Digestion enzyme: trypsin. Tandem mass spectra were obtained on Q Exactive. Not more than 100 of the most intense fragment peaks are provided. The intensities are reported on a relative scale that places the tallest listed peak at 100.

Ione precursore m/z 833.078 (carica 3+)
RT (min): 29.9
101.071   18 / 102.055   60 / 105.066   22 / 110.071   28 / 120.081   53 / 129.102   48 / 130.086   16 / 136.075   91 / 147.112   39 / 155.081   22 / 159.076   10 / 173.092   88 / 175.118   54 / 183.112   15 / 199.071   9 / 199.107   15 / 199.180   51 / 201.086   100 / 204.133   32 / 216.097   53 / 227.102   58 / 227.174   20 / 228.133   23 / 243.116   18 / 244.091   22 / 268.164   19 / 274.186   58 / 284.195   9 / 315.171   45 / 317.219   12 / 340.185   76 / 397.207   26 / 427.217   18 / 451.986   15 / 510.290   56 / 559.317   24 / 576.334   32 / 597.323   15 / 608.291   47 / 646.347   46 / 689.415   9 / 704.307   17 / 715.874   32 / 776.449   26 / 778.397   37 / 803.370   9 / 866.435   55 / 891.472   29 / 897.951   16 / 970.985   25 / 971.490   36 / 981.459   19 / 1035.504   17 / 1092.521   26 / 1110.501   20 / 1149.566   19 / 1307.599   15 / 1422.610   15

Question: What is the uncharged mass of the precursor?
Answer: Taking the proton mass 1.00728 off the m/z and then multiplying by 3 gives 2496.212 Da.

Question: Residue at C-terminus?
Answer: Arginine (R).

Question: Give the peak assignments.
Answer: 102.055 Imm-E, 120.081 Imm-F, 136.075 Imm-Y, 173.092 a2, 175.118 y1, 201.086 b2, 274.186 y2, 559.317 y5, 646.347 y6, 866.435 y8, 970.985 y17(2+), 971.490 y17(2+)+i, 981.459 y9, 1035.504 y18(2+), 1092.521 y19(2+), 1110.501 y10

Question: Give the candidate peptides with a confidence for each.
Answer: AELNEFLTRELAEDGYSGVEVR
How sure: confident, 99%

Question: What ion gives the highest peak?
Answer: Identity of m/z 201.086: b2 - the first 2 residues (AE), charge 1+.

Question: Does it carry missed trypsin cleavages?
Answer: No cut occurred after R9, so the count is 1.

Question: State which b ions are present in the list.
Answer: b2.

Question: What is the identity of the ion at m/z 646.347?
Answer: The peak at m/z 646.347 comes from y6, that is, the last 6 residues (SGVEVR), charge 1+.